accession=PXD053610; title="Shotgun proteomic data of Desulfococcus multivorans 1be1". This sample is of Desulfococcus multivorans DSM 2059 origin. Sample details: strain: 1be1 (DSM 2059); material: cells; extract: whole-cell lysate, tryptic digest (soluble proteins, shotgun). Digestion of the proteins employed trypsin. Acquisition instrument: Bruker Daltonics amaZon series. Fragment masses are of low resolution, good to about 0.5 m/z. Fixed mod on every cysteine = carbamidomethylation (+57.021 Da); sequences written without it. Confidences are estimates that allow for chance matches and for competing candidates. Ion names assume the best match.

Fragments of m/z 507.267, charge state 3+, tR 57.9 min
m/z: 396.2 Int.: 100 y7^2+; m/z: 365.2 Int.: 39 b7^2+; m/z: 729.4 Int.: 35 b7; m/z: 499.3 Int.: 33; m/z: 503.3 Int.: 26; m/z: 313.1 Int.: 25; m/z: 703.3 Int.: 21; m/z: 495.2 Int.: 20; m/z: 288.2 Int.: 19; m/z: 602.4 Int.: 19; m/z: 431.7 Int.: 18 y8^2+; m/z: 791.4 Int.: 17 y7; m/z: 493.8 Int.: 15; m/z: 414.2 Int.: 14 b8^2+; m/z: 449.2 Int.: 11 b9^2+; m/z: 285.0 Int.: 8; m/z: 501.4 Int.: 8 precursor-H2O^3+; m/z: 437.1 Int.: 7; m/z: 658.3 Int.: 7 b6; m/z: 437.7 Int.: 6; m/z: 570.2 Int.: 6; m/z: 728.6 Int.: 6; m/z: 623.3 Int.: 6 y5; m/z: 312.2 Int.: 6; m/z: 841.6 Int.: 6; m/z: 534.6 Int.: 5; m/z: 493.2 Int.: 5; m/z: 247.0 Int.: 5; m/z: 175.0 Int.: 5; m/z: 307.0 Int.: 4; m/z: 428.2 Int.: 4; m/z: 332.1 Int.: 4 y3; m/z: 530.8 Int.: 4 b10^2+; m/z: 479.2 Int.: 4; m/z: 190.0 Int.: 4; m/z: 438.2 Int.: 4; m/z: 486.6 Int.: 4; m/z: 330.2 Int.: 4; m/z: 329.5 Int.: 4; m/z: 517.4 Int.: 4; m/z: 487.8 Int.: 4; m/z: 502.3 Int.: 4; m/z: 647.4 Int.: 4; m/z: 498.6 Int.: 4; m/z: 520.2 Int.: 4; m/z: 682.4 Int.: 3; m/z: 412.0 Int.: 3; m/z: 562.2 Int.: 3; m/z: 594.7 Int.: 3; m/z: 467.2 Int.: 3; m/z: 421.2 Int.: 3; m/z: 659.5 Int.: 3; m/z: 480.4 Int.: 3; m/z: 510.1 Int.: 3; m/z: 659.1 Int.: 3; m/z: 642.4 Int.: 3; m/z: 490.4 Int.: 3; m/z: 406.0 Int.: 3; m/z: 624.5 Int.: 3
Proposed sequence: KAPDFVAPAYQQGK
Posterior probability: 0.99
Bonds covered: 6 of 13; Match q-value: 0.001; Source protein: Alkyl hydroperoxide reductase C (dsmv_3170, S7USA3); Position in protein: 44-57; Taxon: Desulfococcus multivorans; Order taken from the database: K1-V6, Q12-K14